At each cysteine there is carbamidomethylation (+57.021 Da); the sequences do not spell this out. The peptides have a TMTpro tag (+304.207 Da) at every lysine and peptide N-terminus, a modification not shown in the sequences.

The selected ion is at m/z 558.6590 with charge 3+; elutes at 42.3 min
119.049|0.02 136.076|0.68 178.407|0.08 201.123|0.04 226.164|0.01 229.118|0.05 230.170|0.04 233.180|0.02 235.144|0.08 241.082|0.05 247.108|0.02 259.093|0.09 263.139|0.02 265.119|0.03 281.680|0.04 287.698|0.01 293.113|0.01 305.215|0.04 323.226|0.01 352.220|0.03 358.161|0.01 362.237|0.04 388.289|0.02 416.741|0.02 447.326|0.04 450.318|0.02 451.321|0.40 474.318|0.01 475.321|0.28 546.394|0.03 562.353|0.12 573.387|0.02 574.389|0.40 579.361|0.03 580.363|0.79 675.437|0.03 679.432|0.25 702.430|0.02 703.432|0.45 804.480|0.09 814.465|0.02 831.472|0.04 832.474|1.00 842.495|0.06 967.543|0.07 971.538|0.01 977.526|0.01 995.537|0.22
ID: GLVEEYVEK
Confidence: 99%
PTMs: only the fixed ones
Formula: C64[13C]14H126N12[15N]4O23
Mass error: +1.1 ppm
Intensity explained: 93%
Source protein: Mapk-regulated corepressor-interacting protein 1 (MCRIP1, C9JLW8)
Protein's organism: Homo sapiens
Observed mass: 1672.955 Da
Annotated peaks:
119.049|0.02(unknown) 136.076|0.68(imm Y) 178.407|0.08(unknown) 201.123|0.04(int(VE-CO)) 226.164|0.01(y1 2+) 229.118|0.05(int(VE)) 230.170|0.04(unknown) 233.180|0.02(unknown) 235.144|0.08(int(YV-CO)) 241.082|0.05(int(EE-H2O)) 247.108|0.02(unknown) 259.093|0.09(int(EE)) 263.139|0.02(int(YV)) 265.119|0.03(int(EY-CO)) 281.680|0.04(y2-H2O 2+) 287.698|0.01(unknown) 293.113|0.01(int(EY)) 305.215|0.04(tag ion) 323.226|0.01(unknown) 352.220|0.03(unknown) 358.161|0.01(int(VEE)) 362.237|0.04(b1) 388.289|0.02(unknown) 416.741|0.02(unknown) 447.326|0.04(a2) 450.318|0.02(unknown) 451.321|0.40(y1) 474.318|0.01(unknown) 475.321|0.28(b2) 546.394|0.03(a3) 562.353|0.12(y2-H2O) 573.387|0.02(unknown) 574.389|0.40(b3) 579.361|0.03(unknown) 580.363|0.79(y2) 675.437|0.03(a4) 679.432|0.25(y3) 702.430|0.02(unknown) 703.432|0.45(b4) 804.480|0.09(a5) 814.465|0.02(b5-H2O) 831.472|0.04(unknown) 832.474|1.00(b5) 842.495|0.06(y4) 967.543|0.07(a6) 971.538|0.01(y5) 977.526|0.01(b6-H2O) 995.537|0.22(b6)

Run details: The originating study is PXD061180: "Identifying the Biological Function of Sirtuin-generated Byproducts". The sample analysed here came from Homo sapiens. Enzyme: trypsin. Instrument and fragmentation method: Orbitrap Fusion Lumos, HCD.